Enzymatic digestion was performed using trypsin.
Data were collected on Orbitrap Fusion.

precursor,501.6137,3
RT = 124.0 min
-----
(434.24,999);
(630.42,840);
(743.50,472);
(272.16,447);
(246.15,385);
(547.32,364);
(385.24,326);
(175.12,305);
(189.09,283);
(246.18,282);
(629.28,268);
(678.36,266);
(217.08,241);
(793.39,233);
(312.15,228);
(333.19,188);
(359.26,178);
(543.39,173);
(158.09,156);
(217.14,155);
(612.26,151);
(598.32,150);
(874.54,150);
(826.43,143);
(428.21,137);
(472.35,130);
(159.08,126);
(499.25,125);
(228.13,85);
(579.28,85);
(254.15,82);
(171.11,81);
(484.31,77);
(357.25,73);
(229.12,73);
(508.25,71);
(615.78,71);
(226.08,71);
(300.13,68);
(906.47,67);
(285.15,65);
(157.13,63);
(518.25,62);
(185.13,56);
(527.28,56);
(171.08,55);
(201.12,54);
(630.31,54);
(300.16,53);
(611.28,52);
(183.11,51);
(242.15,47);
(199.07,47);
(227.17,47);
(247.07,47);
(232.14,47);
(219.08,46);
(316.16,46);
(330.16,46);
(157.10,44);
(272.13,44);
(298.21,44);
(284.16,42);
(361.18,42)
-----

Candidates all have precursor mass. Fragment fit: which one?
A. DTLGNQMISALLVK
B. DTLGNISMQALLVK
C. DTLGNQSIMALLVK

A, which is DTLGNQMISALLVK.

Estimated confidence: 99%
Peak labels:
189.09 a2
199.07 b2-H2O
217.08 b2
246.18 y2
254.15 TLG-H2O internal
272.16 TLG internal
285.15 LGN internal
298.21 ALL internal
300.13 GNQ internal
312.15 b3-H2O
330.16 b3
359.26 y3
385.24 ISAL internal
472.35 y4
543.39 y5
611.28 b6-H2O
612.26 b6-NH3
629.28 b6
630.42 y6
743.50 y7
874.54 y8
Looks chimeric with: VAGVEAALDMITTGR, charge 3, m/z 501.93; its peaks: b2 171.11, y1 175.12, b3 228.13, y2 232.14, y3 333.19, y4 434.24, b6 527.28, y5 547.32, b7 598.32, y6 678.36, y7 793.39, y8 906.47